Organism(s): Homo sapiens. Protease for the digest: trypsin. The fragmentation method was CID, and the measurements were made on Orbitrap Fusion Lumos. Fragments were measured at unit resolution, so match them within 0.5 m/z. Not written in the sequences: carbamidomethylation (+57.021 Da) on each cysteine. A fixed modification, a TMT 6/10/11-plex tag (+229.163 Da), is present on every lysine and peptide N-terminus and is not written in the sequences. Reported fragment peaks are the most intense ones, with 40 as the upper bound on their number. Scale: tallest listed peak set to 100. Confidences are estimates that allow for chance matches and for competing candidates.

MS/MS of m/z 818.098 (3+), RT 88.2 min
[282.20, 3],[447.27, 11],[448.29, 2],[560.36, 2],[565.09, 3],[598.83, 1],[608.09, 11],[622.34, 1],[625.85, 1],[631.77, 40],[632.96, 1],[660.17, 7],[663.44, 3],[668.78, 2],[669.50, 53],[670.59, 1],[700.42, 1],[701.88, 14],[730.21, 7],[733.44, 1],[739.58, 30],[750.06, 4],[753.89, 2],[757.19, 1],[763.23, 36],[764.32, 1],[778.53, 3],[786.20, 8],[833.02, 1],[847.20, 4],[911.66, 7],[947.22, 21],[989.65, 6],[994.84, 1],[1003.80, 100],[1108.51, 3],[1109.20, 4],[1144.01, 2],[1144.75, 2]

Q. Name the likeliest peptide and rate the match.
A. KGETFSCMVGHEALPLAF
Chance of being right: 99%
Other contenders: none

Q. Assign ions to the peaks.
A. 447.27 = y4; 448.29 = y4 13C; 565.09 = b11+++; 608.09 = b12+++; 631.77 = b13+++; 669.50 = b14+++; 701.88 = b15+++; 739.58 = b16+++; 750.06 = b9++; 763.23 = b17+++; 778.53 = b10++; 847.20 = b11++; 911.66 = b12++; 947.22 = b13++; 1003.80 = b14++

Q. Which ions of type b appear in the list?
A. b9, b10, b11, b12, b13, b14, b15, b16 and b17.

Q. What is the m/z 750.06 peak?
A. m/z 750.06 = b9++; the first 9 residues (KGETFSCMV), charge 2+.

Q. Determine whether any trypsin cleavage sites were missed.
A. No cut occurred after K1, so the count is 1.